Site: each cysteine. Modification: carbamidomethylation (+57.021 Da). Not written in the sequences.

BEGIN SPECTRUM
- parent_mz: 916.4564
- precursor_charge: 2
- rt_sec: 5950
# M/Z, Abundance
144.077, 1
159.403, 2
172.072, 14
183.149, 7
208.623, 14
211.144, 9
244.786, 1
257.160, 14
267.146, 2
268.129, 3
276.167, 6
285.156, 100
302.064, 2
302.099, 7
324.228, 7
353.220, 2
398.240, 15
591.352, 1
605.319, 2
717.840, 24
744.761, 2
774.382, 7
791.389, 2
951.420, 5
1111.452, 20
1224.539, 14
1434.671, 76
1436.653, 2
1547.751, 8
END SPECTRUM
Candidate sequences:
  NGLLPIICCGESLETR 99%
Mods: only the fixed ones
Theoretical neutral mass: 1830.8968 Da
From protein: Triosephosphate isomerase (tpiA, A0A3S6QSM0)
Protein's organism: Liquorilactobacillus hordei
Residues the ladder does not order: N1-G2, P5-I6, G10-E14, T15-R16
Fragment annotation:
a2	144.077
b2	172.072
LP-CO internal	183.149
LP internal	211.144
a3	257.160
b3-H2O	267.146
b3-NH3	268.129
y2	276.167
b3	285.156
LLP internal	324.228
b4	398.240
b6-NH3	591.352
y12²⁺	717.840
y13²⁺	774.382
y7	791.389
y8	951.420
y9	1111.452
y10	1224.539
y12	1434.671
y13	1547.751

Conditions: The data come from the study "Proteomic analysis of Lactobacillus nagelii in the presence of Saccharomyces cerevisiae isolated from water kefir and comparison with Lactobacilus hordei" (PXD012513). Sample conditions: organism: Liquorilactobacillus hordei; strain: TMW 1.1822; material: whole culture cells; treatment: none (single culture); time: 10 hour; medium: water kefir medium. The protease here was trypsin. Acquisition details: instrument Q Exactive HF, fragmentation HCD.